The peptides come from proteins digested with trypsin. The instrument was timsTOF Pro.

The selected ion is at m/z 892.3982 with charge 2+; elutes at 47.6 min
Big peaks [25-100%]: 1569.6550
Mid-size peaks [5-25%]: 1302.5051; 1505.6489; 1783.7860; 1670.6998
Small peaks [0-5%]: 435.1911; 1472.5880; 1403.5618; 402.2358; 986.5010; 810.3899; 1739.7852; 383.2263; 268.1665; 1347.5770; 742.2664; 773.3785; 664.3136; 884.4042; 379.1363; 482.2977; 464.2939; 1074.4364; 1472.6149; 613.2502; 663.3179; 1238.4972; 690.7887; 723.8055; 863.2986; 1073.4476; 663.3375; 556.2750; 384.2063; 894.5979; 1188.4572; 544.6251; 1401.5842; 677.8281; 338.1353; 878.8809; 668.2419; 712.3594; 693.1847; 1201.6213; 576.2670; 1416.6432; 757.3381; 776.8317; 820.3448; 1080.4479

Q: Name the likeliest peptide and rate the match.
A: LTPAVDDDM[Oxidation]FC[Carbamidomethyl]TGPTK (0.99)

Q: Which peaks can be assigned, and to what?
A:
402.2358: y4
663.3179: y6
810.3899: y7
1302.5051: y11
1401.5842: y12
1472.6149: y13
1569.6550: y14
1670.6998: y15
383.2263: b4
482.2977: b5
712.3594: b7
776.8317: y14-NH3++
464.2939: b5-H2O
268.1665: PAV internal
613.2502: PAVDDD internal

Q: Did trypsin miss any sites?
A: It has none.

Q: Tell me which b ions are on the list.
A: b4, b5 and b7.

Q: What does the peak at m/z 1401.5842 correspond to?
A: The annotation at m/z 1401.5842 is y12, which stands for the last 12 residues (VDDDMFCTGPTK), charge 1+.